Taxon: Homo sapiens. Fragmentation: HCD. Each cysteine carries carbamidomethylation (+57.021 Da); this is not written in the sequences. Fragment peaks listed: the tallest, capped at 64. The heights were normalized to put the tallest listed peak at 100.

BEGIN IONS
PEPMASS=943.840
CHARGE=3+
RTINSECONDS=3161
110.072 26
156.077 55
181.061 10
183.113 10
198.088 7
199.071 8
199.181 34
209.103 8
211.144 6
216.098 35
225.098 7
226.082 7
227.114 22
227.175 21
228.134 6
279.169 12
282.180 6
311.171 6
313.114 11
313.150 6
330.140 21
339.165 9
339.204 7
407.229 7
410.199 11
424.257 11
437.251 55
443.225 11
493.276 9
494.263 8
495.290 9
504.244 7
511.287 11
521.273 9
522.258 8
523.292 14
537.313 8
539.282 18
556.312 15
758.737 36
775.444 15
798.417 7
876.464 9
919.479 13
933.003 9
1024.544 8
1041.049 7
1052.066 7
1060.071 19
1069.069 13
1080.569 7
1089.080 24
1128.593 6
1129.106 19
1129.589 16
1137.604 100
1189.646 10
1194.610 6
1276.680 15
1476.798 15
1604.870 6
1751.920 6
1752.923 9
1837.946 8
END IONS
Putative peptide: LLSQNPPSQIFQSLSGNSRPLQPLAH
ID confidence: secure, 99%
Other possibilities: n/a
Molecular formula: C125H201N37O38
Monoisotopic mass: 2828.4933 Da
Matched intensity: 64%
Cleavages seen: 12 of 25
Protein: Carbonic anhydrase-related protein 11 (CA11, O75493)
Observed mass: 2828.498 Da
Order not shown by the fragments: S3-N5, P7-Q9, F11-Q12, S13-L14, G16-R19, P20-Q22, P23-L24
Peak annotations: 110.07: imm(H), 156.08: y1, 198.09: SQ-H2O internal, 199.18: a2, 209.10: y2-H2O, 211.14: PL internal, 216.10: SQ internal, 227.11: y2, 227.18: b2, 282.18: PLA internal, 313.15: PSQ internal, 330.14: SQN internal, 339.20: PLQ internal, 424.26: b4-H2O, 437.25: y4, 443.23: LSQN internal, 523.29: PPSQI internal, 539.28: b5-NH3, 556.31: b5, 775.44: y7, 876.46: y16 2+, 933.00: y17 2+, 1080.57: y20-NH3 2+, 1089.08: y20 2+, 1128.59: y21-H2O 2+, 1137.60: y21 2+, 1189.65: y11, 1276.68: y12, 1476.80: y14, 1751.92: y16, 1752.92: y16 iso1